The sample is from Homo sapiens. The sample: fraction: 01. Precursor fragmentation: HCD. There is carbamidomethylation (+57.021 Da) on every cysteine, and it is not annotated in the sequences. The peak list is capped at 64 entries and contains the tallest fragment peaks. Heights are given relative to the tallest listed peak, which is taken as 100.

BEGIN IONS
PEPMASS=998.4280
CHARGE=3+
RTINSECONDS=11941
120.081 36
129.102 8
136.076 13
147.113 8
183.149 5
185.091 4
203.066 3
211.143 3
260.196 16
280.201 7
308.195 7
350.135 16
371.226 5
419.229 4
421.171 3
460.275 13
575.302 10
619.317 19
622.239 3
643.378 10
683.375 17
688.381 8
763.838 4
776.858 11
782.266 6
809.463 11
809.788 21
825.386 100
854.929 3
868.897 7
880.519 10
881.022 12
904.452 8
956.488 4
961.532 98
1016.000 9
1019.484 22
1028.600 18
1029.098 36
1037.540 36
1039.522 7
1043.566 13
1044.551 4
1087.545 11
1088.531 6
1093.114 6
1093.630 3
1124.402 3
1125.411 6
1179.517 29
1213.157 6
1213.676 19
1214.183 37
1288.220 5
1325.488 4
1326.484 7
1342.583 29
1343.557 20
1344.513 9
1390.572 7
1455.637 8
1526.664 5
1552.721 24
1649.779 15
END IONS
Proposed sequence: SDFASNCCSINSPPLYCDSEIDAELK picked at isotope +1 - strong
PTMs: only the fixed ones
Calculated mass: 2991.2572 Da
Organism: Homo sapiens
Neutral mass: 2992.262 Da (M+1 peak)
Fragment matches: 120.081 = imm(F); 129.102 = y1-H2O; 136.076 = imm(Y); 147.113 = y1; 183.149 = int PL-CO; 185.091 = int SP; 203.066 = b2; 211.143 = int PL; 260.196 = y2; 308.195 = int PPL; 350.135 = b3; 371.226 = y3-H2O; 421.171 = b4; 460.275 = y4; 575.302 = y5; 622.239 = b6; 688.381 = y6; 776.858 = y13 2+; 782.266 = b7; 825.386 = y14 2+; 868.897 = y15 2+; 904.452 = y8; 1019.484 = y9; 1124.402 = b10-H2O; 1125.411 = b10-NH3; 1179.517 = y10; 1325.488 = b12-H2O; 1326.484 = b12-NH3; 1342.583 = y11; 1552.721 = y13; 1649.779 = y14